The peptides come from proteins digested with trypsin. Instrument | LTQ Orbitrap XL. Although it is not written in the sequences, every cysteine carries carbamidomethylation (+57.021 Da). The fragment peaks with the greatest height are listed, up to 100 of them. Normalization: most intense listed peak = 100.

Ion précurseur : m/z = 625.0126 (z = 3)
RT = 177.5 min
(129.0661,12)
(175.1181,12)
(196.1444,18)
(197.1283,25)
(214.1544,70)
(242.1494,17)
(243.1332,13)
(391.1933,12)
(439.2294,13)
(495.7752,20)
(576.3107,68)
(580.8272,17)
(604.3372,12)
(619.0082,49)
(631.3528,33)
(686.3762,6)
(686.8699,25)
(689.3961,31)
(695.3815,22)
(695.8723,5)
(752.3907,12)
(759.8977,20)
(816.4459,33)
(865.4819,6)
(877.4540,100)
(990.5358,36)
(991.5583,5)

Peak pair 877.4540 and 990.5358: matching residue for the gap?
The two peaks differ by 113.0818; this matches leucine or isoleucine (L/I), residue mass 113.0841.

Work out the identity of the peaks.
175.1181: y1 +R, 391.1933: y3 +SE, 576.3107: y5 +GK, 689.3961: y6 +I, 877.4540: y8 +GM, 439.2294: y8^2+, 990.5358: y9 +L, 495.7752: y9^2+, 580.8272: y11^2+ +GL, 631.3528: y12^2+ +T, 695.3815: y13^2+ +Q, 759.8977: y14^2+ +E, 816.4459: y15^2+ +L, 242.1494: b2 +QI, 686.3762: y13-H2O^2+, 686.8699: y13-NH3^2+, 752.3907: b7-H2O, 865.4819: b8-H2O, 214.1544: a2, 619.0082: precursor-H2O^3+, 243.1332: int. LE

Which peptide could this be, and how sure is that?
QILEQTGLLGMIGKSER
Probability correct: 99%
Close rivals: none found